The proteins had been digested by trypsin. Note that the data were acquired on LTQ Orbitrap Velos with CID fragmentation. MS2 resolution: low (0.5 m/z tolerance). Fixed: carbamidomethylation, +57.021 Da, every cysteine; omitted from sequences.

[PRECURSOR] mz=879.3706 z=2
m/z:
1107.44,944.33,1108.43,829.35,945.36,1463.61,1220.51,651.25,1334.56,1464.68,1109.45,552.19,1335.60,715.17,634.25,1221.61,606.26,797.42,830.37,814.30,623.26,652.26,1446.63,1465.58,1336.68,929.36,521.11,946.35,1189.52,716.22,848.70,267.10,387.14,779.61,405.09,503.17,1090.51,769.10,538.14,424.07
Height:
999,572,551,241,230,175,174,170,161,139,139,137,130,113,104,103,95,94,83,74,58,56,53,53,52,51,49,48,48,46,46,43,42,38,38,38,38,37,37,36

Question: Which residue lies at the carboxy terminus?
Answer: Lysine (K)

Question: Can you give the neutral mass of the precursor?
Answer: Using (m/z − 1.00728) × 2, the mass is 1756.727 Da.

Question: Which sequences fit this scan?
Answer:
- YMENLYDNYFEEK - confident, 99%

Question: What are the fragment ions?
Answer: a2 at 267.10, y3-H2O at 387.14, y3 at 405.09, b3 at 424.07, b4-NH3 at 521.11, b4 at 538.14, y4 at 552.19, a5 at 623.26, b5-NH3 at 634.25, b5 at 651.25, b5 isotope at 652.26, y5 at 715.17, y5 isotope at 716.22, b6 at 814.30, y6 at 829.35, y6 isotope at 830.37, b7 at 929.36, y7 at 944.33, y7 isotope at 945.36, y8-NH3 at 1090.51, y8 at 1107.44, y8 isotope at 1108.43, b9-NH3 at 1189.52, y9 at 1220.51, y9 isotope at 1221.61, y10 at 1334.56, y10 isotope at 1335.60, y11-NH3 at 1446.63, y11 at 1463.61, y11 isotope at 1464.68

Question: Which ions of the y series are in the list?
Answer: y3, y4, y5, y6, y7, y8, y9, y10 and y11.

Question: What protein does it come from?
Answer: DUF31 domain-containing protein (mhp367, Q600T7, Mesomycoplasma hyopneumoniae), residues 311 to 323.